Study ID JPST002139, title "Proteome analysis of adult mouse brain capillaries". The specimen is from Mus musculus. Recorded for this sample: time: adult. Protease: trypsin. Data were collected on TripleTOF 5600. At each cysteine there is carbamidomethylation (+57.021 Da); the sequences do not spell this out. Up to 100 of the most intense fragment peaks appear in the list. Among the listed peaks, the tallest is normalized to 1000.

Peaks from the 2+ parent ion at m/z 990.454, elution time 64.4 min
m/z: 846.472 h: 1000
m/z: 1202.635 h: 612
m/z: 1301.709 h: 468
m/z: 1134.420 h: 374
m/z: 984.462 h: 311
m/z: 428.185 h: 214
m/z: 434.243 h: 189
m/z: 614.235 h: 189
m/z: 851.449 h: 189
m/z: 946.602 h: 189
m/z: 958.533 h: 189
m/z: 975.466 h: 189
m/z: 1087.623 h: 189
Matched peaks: 846.47 is y8 | 1202.64 is y11 | 1301.71 is y12 | 1134.42 is b9 | 434.24 is y4 | 1087.62 is y10
Best candidate: GDCWCVDQLGLELTGTR (0.90)
Chemical formula: C82H130N24O29S2
Calculated mass: 1978.8877 Da
Matched intensity: 66%
Cleavages seen: 5 of 16
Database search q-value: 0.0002
From protein: Testican-2 (Spock2, Q9ER58)
Residues: 352-368
Measured neutral mass: 1978.893 Da